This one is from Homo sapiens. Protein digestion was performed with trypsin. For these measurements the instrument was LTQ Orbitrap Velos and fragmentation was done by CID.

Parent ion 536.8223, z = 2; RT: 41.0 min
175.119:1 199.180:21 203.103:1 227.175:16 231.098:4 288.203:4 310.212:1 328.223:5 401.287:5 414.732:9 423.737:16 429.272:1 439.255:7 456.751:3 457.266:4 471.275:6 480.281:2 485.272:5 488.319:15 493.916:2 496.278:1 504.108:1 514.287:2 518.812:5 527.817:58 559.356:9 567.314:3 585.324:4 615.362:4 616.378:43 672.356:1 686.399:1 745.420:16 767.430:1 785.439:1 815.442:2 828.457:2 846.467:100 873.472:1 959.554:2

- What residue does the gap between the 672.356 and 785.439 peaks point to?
  A residue mass of 113.084, that of leucine or isoleucine (L/I), matches the observed gap of 113.083.

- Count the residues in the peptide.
  The peptide has 10 residues.

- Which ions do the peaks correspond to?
  175.12 is y1+, 288.20 is y2+, 401.29 is y3+, 488.32 is y4+, 559.36 is y5+, 616.38 is y6+, 745.42 is y7+, 846.47 is y8+, 423.74 is y8++, 959.55 is y9+, 480.28 is y9++, 227.18 is b2+, 328.22 is b3+, 457.27 is b4+, 514.29 is b5+, 585.32 is b6+, 672.36 is b7+, 785.44 is b8+, 828.46 is y8-H2O+, 414.73 is y8-H2O++, 471.28 is y9-H2O++, 310.21 is b3-H2O+, 439.26 is b4-H2O+, 496.28 is b5-H2O+, 567.31 is b6-H2O+, 767.43 is b8-H2O+, 199.18 is a2+, 429.27 is a4+, 527.82 is parent-H2O++, 203.10 is int TE-CO, 231.10 is int TE

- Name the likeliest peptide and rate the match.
  IITEGASILR
Posterior probability: 99%

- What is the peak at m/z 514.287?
  m/z 514.287 is identified as b5+, representing the first 5 residues (IITEG), charge 1+.

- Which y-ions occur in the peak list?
  y1, y2, y3, y4, y5, y6, y7, y8 and y9.

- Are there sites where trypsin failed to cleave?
  There are none.

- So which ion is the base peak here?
  At m/z 846.467 the ion is y8+, which denotes the last 8 residues (TEGASILR), charge 1+.